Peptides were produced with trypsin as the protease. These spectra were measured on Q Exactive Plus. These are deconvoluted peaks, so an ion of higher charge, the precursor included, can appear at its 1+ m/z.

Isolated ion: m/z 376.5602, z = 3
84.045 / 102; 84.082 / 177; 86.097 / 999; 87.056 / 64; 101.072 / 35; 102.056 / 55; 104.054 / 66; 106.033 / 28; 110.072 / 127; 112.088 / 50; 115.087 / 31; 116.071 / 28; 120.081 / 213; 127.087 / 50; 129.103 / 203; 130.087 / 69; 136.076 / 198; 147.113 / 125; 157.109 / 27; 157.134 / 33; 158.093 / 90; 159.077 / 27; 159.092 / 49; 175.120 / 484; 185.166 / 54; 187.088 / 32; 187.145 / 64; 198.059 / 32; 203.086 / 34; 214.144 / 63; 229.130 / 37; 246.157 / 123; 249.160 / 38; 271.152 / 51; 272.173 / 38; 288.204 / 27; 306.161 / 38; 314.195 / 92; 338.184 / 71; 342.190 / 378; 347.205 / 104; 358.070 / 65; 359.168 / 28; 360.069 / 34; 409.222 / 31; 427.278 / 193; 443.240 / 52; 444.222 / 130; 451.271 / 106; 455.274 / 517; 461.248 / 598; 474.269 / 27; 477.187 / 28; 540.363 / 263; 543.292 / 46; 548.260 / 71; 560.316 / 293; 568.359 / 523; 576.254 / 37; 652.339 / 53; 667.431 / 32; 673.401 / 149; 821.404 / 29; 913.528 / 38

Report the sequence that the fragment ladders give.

Given a precursor m/z of 376.5602 and a charge of 3+, the neutral mass equals 1126.659 Da.

From the C-terminus, the y series, with water plus one proton (19.018) as its origin:
y1 175.120: +156.102 = R
y2 246.157: +71.037 = A
y3 347.205: +101.048 = T
y4 461.248: +114.043 = N
y5 560.316: +99.068 = V
y6 673.401: +113.085 = L/I
Mass difference, last y ion to MH+: 454.27 = a gap that this step does not resolve

b series | from N-terminus | start H+ (1.007):
b2 271.152: +270.145 = a gap that may be N + R (this step gives no order)
b3 342.190: +71.038 = A
b4 455.274: +113.084 = L/I
b5 568.359: +113.085 = L/I
b6 667.431: +99.072 = V

That gives {270.145}ALLVNTAR; these steps do not settle the rest. Mass does not tell L from I, so L stands for either.

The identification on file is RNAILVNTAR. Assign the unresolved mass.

The gap of 270.145 is RN, calculated 270.144.
Peptide mass: 1126.657 Da (calculated).

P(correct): 99%
Interpreted peaks: 175.120 -> y1 | 246.157 -> y2 | 347.205 -> y3 | 461.248 -> y4 | 560.316 -> y5 | 673.401 -> y6 | 271.152 -> b2 | 342.190 -> b3 | 455.274 -> b4 | 568.359 -> b5 | 667.431 -> b6 | 157.109 -> y1-H2O | 158.093 -> y1-NH3 | 229.130 -> y2-NH3 | 443.240 -> y4-H2O | 444.222 -> y4-NH3 | 543.292 -> y5-NH3 | 314.195 -> a3 | 427.278 -> a4 | 540.363 -> a5 | 86.097 -> imm. L/I | 87.056 -> imm. N | 112.088 -> imm. R-NH3